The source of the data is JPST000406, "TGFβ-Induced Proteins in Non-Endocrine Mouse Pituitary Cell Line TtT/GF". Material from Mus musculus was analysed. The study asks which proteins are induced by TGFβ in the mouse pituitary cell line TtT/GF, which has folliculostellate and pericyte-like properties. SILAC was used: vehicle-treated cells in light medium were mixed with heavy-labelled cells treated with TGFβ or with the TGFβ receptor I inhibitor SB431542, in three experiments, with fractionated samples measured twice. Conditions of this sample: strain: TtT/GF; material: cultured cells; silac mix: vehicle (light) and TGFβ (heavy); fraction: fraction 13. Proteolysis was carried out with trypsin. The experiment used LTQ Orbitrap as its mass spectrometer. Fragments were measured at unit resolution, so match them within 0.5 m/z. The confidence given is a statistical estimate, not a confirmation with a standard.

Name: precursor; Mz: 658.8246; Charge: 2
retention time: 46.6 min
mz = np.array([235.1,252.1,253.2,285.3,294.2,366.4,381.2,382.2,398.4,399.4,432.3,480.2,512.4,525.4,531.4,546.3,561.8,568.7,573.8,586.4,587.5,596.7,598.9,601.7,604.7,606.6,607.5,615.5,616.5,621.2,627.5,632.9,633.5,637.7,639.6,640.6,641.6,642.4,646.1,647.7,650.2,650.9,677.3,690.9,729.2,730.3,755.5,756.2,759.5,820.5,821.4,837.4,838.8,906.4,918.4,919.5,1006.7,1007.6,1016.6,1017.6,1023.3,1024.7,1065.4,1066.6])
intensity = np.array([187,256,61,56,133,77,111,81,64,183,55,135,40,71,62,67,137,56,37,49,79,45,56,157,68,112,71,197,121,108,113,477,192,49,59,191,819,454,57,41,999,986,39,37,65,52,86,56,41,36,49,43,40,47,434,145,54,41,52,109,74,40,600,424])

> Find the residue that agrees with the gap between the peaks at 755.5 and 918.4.
Here the gap is 162.9, a match for tyrosine (Y) with its residue mass of 163.1.

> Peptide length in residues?
Number of residues: 10.

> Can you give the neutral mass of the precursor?
With 1.00728 as the proton mass, (m/z − 1.00728) × 2 = 1315.635 Da.

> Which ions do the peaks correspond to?
parent-H2O++	650.2
y8	1065.4
y7	918.4
y8 M+1	1066.6
b2	252.1
b2-NH3	235.1
b3	399.4
y9++	601.7
y7 M+1	919.5
y4	480.2
y2	294.2
y5	627.5
b3-H2O	381.2
y6	755.5
b8	1023.3
b6	837.4

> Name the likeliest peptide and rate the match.
NHFYQFGEIR[Label:13C(6)], probability 0.99

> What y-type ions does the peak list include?
y2, y4, y5, y6, y7, y8 and y9.

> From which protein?
Pre-mRNA-splicing factor RBM22 (Rbm22, Q8BHS3), residues 250 to 259.

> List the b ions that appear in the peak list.
b2, b3, b6 and b8.

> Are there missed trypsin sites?
Missed cleavages: none.